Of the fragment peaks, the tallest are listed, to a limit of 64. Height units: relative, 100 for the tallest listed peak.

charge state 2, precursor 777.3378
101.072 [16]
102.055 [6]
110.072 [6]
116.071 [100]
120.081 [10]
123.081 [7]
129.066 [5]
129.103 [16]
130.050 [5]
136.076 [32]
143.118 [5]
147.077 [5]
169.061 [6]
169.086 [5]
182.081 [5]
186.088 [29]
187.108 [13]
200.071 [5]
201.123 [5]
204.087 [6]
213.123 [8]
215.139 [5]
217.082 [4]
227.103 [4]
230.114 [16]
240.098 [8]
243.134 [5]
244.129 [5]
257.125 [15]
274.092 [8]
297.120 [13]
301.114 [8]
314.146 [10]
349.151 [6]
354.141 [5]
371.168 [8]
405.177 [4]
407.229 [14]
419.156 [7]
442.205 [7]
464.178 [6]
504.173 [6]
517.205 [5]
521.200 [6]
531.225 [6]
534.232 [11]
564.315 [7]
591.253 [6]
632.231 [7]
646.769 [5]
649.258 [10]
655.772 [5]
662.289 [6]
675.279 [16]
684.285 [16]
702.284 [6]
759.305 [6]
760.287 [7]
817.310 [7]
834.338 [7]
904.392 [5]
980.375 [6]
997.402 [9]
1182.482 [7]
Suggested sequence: QGDYGQQGYGQQGAP (99%)
PTMs: none; Formula: C65H92N20O25; Monoisotopic mass: 1552.6542 Da; Share of listed intensity explained: 54%; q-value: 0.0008
What each peak is:
101.072: a1
116.071: y1
129.066: internal-GA
136.076: imm. Y
169.061: b2-NH3
186.088: b2
187.108: y2
244.129: y3
257.125: internal-QQ
301.114: b3
314.146: internal-GQQ
349.151: internal-YGQ
371.168: internal-GQQG
464.178: b4
504.173: b5-NH3
521.200: b5
632.231: b6-NH3
649.258: b6
759.305: b7-H2O
760.287: b7-NH3
817.310: b8-NH3
834.338: b8
980.375: b9-NH3
997.402: b9
1182.482: b11

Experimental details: Sample source (organism): Mus musculus. Conditions of this sample: material: brain; strain: C57BL/KS; genotype: Lepr db/+; health: lean control; time: age 15 weeks. Digestion: none; peptides measured without protease treatment. Fragmentation used: HCD.